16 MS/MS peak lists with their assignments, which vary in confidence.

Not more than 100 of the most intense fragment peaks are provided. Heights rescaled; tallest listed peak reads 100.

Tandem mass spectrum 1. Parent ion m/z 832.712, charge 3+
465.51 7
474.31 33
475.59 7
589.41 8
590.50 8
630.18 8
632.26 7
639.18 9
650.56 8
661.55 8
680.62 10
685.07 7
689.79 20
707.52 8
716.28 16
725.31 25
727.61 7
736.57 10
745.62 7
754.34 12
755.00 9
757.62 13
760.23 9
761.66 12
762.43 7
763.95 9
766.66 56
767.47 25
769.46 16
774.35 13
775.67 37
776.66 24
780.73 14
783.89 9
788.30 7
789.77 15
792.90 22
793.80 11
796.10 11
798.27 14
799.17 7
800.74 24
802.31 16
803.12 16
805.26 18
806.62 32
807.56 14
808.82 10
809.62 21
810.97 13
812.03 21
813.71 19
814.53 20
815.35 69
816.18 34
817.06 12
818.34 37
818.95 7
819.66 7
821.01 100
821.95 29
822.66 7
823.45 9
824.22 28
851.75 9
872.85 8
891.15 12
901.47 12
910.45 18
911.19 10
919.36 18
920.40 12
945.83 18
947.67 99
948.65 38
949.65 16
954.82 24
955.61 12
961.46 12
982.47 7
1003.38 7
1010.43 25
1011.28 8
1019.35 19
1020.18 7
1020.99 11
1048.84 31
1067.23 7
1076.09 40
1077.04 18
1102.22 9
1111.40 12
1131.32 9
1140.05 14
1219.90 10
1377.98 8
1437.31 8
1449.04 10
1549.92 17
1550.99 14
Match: SMQLEAGDGSDKGTATPNSTSGQEK [0.90]
Order not fixed by the main ion series: S1-L4, A6-A15, P17-K25
Peaks accounted for: 947.67 is y9, 474.31 is y9++, 1048.84 is y10, 954.82 is y20++, 1019.35 is y21++, 589.41 is b5, 775.67 is b16++, 639.18 is y13++ or b13++, 948.65 is y9 M+1

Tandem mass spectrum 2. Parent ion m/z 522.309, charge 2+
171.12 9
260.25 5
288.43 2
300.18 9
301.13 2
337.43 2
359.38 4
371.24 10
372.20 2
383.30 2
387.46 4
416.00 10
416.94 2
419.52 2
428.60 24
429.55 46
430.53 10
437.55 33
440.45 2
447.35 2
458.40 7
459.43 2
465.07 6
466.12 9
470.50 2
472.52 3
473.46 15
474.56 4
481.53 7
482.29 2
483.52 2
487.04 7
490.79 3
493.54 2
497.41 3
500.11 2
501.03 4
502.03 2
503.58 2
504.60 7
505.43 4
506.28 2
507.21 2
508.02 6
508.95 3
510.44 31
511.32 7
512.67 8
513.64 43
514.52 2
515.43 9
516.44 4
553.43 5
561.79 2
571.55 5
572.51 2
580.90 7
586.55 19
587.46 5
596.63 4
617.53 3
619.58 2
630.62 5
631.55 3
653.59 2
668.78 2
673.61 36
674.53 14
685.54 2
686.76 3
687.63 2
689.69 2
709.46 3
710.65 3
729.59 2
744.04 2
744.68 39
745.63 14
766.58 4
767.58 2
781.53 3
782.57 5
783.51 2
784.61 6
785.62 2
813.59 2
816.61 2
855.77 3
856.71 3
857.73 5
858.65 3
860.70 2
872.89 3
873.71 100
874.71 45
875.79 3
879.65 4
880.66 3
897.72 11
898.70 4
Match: AVEASINVLK [0.99]
Order not fixed by the main ion series: A1-V2
Peaks accounted for: 260.25 is y2, 359.38 is y3, 473.46 is y4, 586.55 is y5, 673.61 is y6, 744.68 is y7, 873.71 is y8, 437.55 is y8++, 171.12 is b2, 300.18 is b3, 371.24 is b4, 458.40 is b5, 571.55 is b6, 784.61 is b8, 897.72 is b9, 428.60 is y8-H2O++, 440.45 is b5-H2O, 553.43 is b6-H2O, 766.58 is b8-H2O, 879.65 is b9-H2O, 513.64 is parent-H2O++, 372.20 is b4 M+1, 459.43 is b5 M+1, 474.56 is y4 M+1, 572.51 is b6 M+1, 587.46 is y5 M+1, 674.53 is y6 M+1, 745.63 is y7 M+1, 785.62 is b8 M+1, 874.71 is y8 M+1, 898.70 is b9 M+1

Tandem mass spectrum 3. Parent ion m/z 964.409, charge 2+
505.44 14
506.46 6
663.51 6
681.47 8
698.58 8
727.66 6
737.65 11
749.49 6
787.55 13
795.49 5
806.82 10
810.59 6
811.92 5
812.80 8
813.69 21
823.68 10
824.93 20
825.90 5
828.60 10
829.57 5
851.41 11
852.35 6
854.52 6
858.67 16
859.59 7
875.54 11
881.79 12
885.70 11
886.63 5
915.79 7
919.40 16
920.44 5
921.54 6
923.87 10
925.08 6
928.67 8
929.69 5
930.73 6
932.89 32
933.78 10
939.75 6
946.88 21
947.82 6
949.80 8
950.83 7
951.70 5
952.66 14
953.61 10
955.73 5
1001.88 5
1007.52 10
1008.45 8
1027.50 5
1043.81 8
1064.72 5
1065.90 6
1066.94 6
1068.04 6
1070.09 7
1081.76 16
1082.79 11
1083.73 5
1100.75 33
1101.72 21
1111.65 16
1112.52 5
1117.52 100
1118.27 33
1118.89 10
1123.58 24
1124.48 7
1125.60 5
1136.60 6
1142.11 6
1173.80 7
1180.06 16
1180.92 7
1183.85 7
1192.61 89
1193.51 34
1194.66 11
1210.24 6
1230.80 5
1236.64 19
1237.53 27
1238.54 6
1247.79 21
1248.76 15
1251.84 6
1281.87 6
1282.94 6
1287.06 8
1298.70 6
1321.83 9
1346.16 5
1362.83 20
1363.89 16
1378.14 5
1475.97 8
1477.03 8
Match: TGFM[Oxidation]LDFGDDDSGLFM[Oxidation]K [0.90]
Order not fixed by the main ion series: T1-M4, S12-K17
Peaks accounted for: 698.58 is y6, 813.69 is y7, 928.67 is y8, 1043.81 is y9, 1100.75 is y10, 1247.79 is y11, 1362.83 is y12, 1475.97 is y13, 681.47 is b6, 828.60 is b7, 663.51 is b6-H2O, 810.59 is b7-H2O, 885.70 is b8 or y15++, 829.57 is b7 M+1, 929.69 is y8 M+1, 1101.72 is y10 M+1, 1248.76 is y11 M+1, 1363.89 is y12 M+1, 1477.03 is y13 M+1

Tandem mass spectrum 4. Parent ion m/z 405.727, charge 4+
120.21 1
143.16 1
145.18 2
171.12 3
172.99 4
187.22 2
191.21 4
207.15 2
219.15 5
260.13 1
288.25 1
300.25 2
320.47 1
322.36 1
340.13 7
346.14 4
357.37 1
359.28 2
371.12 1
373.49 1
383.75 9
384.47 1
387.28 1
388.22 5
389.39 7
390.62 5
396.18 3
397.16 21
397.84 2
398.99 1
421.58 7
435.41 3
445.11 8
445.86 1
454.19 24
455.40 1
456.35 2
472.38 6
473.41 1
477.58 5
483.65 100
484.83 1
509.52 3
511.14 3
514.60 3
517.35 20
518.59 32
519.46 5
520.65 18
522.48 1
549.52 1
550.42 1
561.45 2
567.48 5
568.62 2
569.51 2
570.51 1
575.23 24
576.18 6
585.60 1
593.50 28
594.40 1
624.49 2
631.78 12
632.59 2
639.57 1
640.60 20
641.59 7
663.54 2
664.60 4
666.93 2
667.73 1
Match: ATDALLEEVRPHIR [0.99]
Order not fixed by the main ion series: D3-A4, E7-R14
Peaks accounted for: 518.59 is y8++, 575.23 is y9++, 383.75 is y9+++, 631.78 is y10++, 483.65 is y12+++, 517.35 is y13+++, 172.99 is b2, 472.38 is b5, 454.19 is b5-H2O or y7++, 473.41 is b5 M+1

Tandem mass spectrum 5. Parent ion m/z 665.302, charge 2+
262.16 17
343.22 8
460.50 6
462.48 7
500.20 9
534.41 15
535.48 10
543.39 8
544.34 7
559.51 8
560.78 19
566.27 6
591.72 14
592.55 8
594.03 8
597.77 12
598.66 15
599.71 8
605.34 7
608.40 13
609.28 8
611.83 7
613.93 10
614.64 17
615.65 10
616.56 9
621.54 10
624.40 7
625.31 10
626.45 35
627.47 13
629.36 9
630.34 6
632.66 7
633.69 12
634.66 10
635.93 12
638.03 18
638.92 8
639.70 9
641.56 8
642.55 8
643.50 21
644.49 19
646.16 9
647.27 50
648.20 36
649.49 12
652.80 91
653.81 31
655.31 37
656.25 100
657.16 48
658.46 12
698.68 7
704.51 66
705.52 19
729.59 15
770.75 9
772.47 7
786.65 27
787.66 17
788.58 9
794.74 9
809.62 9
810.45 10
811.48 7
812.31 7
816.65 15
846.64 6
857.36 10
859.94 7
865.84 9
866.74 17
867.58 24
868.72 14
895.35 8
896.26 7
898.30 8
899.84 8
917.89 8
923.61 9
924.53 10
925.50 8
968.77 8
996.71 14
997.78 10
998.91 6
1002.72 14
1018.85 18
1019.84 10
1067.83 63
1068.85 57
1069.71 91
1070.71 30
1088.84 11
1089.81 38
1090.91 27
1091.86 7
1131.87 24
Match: FISDYPETDSR [0.99]
Order not fixed by the main ion series: F1-I2, S3-D4, P6-R11
Peaks accounted for: 704.51 is y6, 867.58 is y7, 1069.71 is y9, 626.45 is b5, 460.50 is y4-H2O, 608.40 is b5-H2O, 656.25 is parent-H2O++, 627.47 is b5 M+1, 868.72 is y7 M+1, 1070.71 is y9 M+1

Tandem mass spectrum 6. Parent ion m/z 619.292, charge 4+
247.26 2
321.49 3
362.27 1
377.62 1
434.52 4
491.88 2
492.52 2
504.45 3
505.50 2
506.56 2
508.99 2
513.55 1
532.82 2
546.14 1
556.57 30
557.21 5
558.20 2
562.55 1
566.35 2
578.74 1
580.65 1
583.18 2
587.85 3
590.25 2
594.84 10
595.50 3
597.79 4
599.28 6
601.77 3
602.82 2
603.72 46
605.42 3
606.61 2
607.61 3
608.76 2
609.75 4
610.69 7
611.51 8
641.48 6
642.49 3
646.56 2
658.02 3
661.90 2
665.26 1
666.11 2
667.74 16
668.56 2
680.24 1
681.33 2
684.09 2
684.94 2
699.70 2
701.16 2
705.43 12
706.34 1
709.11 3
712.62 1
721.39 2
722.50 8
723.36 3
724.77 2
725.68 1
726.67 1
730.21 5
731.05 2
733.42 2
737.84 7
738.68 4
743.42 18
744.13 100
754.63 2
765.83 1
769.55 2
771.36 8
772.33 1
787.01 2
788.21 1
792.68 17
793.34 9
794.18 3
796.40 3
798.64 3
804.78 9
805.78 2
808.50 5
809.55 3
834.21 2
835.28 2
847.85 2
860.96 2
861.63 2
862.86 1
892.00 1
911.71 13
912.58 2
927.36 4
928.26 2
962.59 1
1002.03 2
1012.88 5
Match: VM[Oxidation]DLM[Oxidation]ADAHNQAYDIIHEISR [0.99]
Order not fixed by the main ion series: M5-A6, H9-D14, H17-R21
Peaks accounted for: 641.48 is y5, 798.64 is y13++, 556.57 is y14+++, 594.84 is y15+++, 667.74 is y17+++, 705.43 is y18+++, 743.42 is y19+++, 792.68 is y20+++, 247.26 is b2, 808.50 is b7, 804.78 is b14++, 860.96 is b15++, 642.49 is y5 M+1, 809.55 is b7 M+1

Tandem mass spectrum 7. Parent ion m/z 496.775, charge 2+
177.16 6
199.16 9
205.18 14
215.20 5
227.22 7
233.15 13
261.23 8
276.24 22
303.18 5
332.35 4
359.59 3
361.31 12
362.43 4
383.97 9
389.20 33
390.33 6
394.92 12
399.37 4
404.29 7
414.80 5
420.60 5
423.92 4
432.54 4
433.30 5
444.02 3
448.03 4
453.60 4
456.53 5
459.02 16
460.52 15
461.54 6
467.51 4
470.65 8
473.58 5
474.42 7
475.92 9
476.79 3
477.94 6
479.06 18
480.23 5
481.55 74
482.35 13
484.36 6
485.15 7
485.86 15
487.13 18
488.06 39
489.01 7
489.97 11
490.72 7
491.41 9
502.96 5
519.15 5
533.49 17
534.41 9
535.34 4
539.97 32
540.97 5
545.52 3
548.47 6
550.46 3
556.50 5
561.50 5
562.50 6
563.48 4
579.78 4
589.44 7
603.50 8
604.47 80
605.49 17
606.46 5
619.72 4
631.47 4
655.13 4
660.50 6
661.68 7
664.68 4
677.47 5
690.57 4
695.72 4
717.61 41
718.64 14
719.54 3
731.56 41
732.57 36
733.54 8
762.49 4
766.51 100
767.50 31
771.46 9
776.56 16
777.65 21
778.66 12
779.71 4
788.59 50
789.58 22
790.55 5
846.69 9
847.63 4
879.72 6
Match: GFAIAETVGK [0.99]
Order not fixed by the main ion series: G1-F2, V8-G9
Peaks accounted for: 404.29 is y4, 533.49 is y5, 604.47 is y6, 717.61 is y7, 788.59 is y8, 394.92 is y8++, 205.18 is b2, 276.24 is b3, 389.20 is b4, 460.52 is b5, 589.44 is b6, 690.57 is b7, 846.69 is b9, 177.16 is a2, 361.31 is a4, 771.46 is b8-H2O or y8-NH3, 488.06 is parent-H2O++, 390.33 is b4 M+1, 461.54 is b5 M+1, 605.49 is y6 M+1, 718.64 is y7 M+1, 847.63 is b9 M+1

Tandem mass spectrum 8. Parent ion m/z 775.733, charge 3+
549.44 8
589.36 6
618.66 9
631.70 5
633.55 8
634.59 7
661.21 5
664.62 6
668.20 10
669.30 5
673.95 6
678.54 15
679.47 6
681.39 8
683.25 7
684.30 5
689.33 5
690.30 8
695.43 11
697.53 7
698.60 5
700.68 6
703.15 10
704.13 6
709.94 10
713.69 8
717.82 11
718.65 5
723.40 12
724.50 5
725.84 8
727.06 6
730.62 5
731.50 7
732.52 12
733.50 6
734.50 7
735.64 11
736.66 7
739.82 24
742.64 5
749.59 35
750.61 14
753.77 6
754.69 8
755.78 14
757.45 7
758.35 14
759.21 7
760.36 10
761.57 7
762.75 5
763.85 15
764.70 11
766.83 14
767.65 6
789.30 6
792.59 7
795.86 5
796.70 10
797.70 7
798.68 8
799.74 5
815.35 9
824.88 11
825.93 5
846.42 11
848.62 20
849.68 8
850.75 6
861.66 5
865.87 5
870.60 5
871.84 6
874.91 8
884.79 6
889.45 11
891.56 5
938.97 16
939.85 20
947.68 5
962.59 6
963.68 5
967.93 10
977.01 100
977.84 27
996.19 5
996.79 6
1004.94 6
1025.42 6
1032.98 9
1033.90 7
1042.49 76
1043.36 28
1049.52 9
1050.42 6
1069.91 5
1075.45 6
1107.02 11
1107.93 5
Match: IEMPLLALHGTSDVVAETEGSR [0.98]
Order not fixed by the main ion series: M3-L6, A7-D13, E19-G20, S21-R22
Peaks accounted for: 549.44 is y5, 678.54 is y6, 749.59 is y7, 848.62 is y8, 947.68 is y9, 815.35 is y16++, 1042.49 is y20++, 1107.02 is y21++, 697.53 is b6, 739.82 is b14++, 824.88 is b16++, 889.45 is b17++, 939.85 is b18++, 1032.98 is b20++, 849.68 is y8 M+1

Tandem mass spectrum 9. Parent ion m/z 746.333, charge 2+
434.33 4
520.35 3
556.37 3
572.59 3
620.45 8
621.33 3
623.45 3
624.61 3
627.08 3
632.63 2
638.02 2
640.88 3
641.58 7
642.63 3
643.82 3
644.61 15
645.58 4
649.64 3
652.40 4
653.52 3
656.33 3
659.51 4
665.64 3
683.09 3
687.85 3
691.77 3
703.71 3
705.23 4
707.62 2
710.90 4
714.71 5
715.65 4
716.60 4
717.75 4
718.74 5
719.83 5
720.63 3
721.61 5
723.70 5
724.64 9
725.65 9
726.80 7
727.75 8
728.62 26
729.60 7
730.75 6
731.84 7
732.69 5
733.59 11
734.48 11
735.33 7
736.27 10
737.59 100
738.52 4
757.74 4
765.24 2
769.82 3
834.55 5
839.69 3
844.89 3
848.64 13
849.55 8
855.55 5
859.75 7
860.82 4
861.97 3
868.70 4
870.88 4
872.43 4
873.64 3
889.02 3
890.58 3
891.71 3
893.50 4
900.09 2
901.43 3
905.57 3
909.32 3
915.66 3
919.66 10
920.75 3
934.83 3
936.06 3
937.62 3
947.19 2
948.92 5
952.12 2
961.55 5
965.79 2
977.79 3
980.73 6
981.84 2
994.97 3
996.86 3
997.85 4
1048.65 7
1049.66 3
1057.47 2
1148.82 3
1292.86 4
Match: QADEEADLWESAK [0.99]
Order not fixed by the main ion series: Q1-E4, E10-K13
Peaks accounted for: 434.33 is y4, 620.45 is y5, 733.59 is y6, 848.64 is y7, 919.66 is y8, 1048.65 is y9, 644.61 is b6, 556.37 is b5-NH3, 855.55 is b8-NH3, 737.59 is parent-H2O++, 621.33 is y5 M+1, 645.58 is b6 M+1, 849.55 is y7 M+1, 920.75 is y8 M+1, 1049.66 is y9 M+1

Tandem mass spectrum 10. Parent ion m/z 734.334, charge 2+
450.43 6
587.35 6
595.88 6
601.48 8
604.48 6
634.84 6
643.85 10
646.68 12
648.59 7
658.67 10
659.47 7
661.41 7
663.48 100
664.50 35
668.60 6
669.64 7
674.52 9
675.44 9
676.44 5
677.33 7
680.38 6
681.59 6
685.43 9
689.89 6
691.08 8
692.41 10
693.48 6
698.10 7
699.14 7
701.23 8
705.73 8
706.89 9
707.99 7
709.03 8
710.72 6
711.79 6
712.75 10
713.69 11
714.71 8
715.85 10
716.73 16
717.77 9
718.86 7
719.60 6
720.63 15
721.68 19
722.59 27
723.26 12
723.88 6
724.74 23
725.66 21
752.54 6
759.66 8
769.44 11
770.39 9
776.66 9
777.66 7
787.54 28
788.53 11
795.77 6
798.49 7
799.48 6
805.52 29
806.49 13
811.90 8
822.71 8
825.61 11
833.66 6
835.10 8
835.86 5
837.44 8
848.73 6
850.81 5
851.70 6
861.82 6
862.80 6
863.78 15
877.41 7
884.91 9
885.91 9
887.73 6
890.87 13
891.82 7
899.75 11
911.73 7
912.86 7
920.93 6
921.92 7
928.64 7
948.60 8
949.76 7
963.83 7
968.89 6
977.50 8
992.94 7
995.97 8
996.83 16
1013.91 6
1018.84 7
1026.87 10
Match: SESDWSIPFM[Oxidation]PR [0.90]
Order not fixed by the main ion series: S1-W5, P8-R12
Peaks accounted for: 663.48 is y5, 776.66 is y6, 863.78 is y7, 692.41 is b6, 805.52 is b7, 587.35 is b5-H2O, 787.54 is b7-H2O, 664.50 is y5 M+1, 788.53 is b7-H2O M+1, 806.49 is b7 M+1

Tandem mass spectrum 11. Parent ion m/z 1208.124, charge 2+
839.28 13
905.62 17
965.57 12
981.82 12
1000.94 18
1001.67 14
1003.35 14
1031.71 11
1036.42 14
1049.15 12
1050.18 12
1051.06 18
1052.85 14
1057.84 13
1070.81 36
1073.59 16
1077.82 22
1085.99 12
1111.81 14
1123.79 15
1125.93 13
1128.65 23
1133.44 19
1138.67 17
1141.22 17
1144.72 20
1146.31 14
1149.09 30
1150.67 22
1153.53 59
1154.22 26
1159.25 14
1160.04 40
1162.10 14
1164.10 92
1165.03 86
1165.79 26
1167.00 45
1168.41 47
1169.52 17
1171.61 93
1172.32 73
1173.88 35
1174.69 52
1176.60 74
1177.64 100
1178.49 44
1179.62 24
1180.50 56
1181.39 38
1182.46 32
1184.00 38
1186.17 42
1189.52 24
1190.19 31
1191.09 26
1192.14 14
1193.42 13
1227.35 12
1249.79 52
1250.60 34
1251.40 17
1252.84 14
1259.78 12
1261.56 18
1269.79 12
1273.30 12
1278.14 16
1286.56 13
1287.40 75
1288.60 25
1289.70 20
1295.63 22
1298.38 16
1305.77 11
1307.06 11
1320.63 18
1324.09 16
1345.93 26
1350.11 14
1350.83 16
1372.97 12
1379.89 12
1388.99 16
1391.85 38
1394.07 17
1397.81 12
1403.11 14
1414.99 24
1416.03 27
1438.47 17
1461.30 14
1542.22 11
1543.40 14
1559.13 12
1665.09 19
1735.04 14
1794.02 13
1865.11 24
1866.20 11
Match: KPVLIAESYGGDDEPVDTILQR [0.90]
Order not fixed by the main ion series: K1-Y9, G10-D13, E14-R22
Peaks accounted for: 1070.81 is y9, 1001.67 is b9

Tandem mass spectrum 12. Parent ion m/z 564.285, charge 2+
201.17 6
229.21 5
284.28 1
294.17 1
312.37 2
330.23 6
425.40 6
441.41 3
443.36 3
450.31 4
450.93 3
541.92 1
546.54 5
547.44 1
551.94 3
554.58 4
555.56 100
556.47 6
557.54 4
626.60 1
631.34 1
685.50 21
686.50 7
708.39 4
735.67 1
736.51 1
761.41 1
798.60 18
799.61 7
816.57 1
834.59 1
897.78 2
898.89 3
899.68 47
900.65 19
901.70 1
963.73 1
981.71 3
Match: DLTIEDFFK [0.99]
Order not fixed by the main ion series: D1-L2, E5-D6
Peaks accounted for: 441.41 is y3, 685.50 is y5, 798.60 is y6, 899.68 is y7, 450.31 is y7++, 229.21 is b2, 330.23 is b3, 443.36 is b4, 834.59 is b7, 981.71 is b8, 312.37 is b3-H2O, 425.40 is b4-H2O, 554.58 is b5-H2O, 201.17 is a2, 555.56 is parent-H2O++, 686.50 is y5 M+1, 799.61 is y6 M+1, 900.65 is y7 M+1

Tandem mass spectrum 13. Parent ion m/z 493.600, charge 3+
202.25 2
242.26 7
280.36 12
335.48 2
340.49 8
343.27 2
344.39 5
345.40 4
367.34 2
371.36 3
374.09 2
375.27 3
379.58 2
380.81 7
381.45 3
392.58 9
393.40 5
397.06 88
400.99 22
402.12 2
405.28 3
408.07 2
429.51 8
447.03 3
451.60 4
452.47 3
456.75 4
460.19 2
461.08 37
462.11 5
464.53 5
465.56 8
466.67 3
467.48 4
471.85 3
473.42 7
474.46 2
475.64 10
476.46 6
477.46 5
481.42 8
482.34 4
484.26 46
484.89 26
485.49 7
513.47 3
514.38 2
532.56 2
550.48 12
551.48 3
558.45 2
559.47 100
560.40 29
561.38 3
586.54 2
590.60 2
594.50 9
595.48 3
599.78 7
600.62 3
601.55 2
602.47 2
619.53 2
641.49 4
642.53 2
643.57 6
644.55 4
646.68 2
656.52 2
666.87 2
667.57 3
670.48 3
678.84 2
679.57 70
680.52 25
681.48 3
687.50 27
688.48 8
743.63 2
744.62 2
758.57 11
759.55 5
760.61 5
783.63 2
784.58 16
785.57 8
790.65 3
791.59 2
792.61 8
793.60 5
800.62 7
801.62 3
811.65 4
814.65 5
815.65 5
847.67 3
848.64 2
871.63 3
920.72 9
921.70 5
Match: HLVTVELQPDAEK [0.99]
Order not fixed by the main ion series: H1-V5, P9-K13
Peaks accounted for: 559.47 is y5, 280.36 is y5++, 687.50 is y6, 800.62 is y7, 400.99 is y7++, 550.48 is b5, 679.57 is b6, 340.49 is b6++, 792.61 is b7, 397.06 is b7++, 920.72 is b8, 461.08 is b8++, 551.48 is b5 M+1, 560.40 is y5 M+1, 680.52 is b6 M+1, 688.48 is y6 M+1, 793.60 is b7 M+1, 801.62 is y7 M+1, 921.70 is b8 M+1

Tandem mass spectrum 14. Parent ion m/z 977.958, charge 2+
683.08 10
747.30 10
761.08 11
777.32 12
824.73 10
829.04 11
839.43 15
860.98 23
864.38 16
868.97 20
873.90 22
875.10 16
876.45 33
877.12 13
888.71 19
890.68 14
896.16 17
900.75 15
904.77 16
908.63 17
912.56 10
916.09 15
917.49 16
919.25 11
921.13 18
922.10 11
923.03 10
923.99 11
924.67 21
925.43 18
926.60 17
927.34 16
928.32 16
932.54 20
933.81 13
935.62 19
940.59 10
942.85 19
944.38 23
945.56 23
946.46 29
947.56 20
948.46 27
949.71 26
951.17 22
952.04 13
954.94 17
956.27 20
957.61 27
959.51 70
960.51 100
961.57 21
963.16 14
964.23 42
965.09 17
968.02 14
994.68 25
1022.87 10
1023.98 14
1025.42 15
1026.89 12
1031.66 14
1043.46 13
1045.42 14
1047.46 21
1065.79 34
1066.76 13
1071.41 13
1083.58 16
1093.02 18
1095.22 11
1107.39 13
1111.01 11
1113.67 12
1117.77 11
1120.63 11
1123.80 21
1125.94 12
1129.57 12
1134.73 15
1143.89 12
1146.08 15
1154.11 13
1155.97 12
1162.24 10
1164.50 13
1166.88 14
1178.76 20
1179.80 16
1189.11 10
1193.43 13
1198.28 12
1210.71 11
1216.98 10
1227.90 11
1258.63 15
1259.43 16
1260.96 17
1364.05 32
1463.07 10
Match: YEEAVANLATTEMEVER [0.90]
Order not fixed by the main ion series: Y1-V5, A6-N7, T10-R17
Peaks accounted for: 994.68 is y8, 1065.79 is y9, 1178.76 is y10, 1364.05 is y12, 890.68 is b8, 1066.76 is y9 M+1, 1179.80 is y10 M+1

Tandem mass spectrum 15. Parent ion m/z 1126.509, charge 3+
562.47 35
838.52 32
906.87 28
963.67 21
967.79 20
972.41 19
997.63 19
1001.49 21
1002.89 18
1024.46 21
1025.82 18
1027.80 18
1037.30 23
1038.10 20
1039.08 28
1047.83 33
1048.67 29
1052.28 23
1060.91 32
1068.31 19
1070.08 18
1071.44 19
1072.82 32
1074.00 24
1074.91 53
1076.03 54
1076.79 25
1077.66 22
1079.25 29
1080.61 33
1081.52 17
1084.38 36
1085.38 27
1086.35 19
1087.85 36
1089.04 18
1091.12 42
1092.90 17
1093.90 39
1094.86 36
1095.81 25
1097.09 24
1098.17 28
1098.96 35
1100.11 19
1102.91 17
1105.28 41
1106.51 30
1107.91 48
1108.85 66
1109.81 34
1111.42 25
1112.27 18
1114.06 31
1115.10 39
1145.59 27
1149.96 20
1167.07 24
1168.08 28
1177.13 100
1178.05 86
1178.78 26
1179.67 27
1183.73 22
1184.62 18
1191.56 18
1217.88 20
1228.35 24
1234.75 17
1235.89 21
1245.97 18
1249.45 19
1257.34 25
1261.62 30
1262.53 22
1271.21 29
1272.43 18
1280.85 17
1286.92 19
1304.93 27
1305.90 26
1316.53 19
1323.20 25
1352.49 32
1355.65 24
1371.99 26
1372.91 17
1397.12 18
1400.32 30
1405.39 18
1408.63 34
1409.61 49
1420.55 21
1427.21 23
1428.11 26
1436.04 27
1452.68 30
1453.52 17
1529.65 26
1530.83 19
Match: GM[Oxidation]VDTLYQGAMGMGTQTAIMSSYEYISTAQR [0.40]; alternatively GMVDTLYQGAM[Oxidation]GMGTQTAIMSSYEYISTAQR [0.25]; alternatively GMVDTLYQGAMGM[Oxidation]GTQTAIMSSYEYISTAQR [0.10]; alternatively GMVDTLYQGAMGMGTQTAIM[Oxidation]SSYEYISTAQR [0.10]
These differ only in where the modification sits.
Peaks accounted for under the best match: 562.47 is y5, 838.52 is y7, 1098.17 is y20++, 1529.65 is b15, 1352.49 is b25++, 1408.63 is b26++, 1261.62 is b24-H2O++, 1530.83 is b15 M+1

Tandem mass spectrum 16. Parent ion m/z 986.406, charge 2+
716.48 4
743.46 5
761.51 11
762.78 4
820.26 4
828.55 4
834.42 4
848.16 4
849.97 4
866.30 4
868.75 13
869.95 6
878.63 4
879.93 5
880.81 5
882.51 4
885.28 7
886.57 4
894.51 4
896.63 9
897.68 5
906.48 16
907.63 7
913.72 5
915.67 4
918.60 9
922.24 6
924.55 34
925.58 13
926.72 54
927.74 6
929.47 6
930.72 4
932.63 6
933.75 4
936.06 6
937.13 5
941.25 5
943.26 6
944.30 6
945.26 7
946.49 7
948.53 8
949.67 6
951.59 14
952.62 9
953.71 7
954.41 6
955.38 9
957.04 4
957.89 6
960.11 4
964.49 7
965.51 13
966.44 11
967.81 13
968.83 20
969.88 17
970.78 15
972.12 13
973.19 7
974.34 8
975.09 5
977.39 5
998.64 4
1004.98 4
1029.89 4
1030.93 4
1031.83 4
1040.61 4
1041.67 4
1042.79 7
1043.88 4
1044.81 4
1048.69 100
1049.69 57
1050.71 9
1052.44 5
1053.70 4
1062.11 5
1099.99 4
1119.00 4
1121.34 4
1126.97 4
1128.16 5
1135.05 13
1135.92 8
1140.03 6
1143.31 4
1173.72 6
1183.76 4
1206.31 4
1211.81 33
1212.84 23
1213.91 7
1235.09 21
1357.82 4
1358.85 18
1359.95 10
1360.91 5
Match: YDDGYFYPGGQEGNFDK [0.90]
Order not fixed by the main ion series: Y1-Y5, G9-K17
Peaks accounted for: 951.59 is y9, 1048.69 is y10, 1211.81 is y11, 1358.85 is y12, 761.51 is b6, 924.55 is b7, 743.46 is b6-H2O, 906.48 is b7-H2O, 907.63 is b7-H2O M+1, 925.58 is b7 M+1, 952.62 is y9 M+1, 1049.69 is y10 M+1, 1212.84 is y11 M+1, 1359.95 is y12 M+1

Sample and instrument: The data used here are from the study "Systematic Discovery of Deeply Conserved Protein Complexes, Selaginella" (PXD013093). The sample analysed here came from Selaginella moellendorffii. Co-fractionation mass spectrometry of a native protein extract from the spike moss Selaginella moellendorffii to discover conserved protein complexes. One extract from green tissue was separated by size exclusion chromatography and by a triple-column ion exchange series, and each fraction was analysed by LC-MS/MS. Protein digestion was performed with trypsin. Acquired on Orbitrap Fusion Lumos. The fragment scans are low resolution (about ±0.5 m/z).